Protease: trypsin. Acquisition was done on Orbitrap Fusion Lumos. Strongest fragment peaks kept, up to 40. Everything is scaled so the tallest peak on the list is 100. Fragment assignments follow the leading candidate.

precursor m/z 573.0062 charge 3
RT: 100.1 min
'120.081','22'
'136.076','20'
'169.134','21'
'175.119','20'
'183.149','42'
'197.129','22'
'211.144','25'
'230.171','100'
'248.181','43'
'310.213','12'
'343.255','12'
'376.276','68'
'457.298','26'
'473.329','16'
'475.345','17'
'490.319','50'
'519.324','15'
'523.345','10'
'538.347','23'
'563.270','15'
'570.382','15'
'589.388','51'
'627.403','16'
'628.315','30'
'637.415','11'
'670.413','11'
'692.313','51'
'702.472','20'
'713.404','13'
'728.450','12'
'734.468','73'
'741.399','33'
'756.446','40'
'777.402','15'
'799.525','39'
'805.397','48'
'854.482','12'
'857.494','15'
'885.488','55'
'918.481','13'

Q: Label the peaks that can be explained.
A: 376.276 = y1+, 490.319 = y2+, 589.388 = y3+, 702.472 = y4+, 799.525 = y5+, 563.270 = b3+, 692.313 = b4+, 805.397 = b5+, 918.481 = b6+, 628.315 = b4-CH4SO+, 741.399 = b5-CH4SO+, 854.482 = b6-CH4SO+, 777.402 = a5+, 310.213 = int. PLV, 230.171 = whole tag

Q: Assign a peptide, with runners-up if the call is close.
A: [TMT6plex]-GM[Oxidation]EELIPLVNK[TMT6plex] 0.99
Apparently also in the isolation window: [TMT6plex]-LNLGEEVPVIIHR, 3+, precursor 573.35. Ions: 175.119 = y1+, 457.298 = b2+, 538.347 = y4+, 570.382 = b3+, 627.403 = b4+, 637.415 = y5+, 734.468 = y6+, 756.446 = b5+, 885.488 = b6+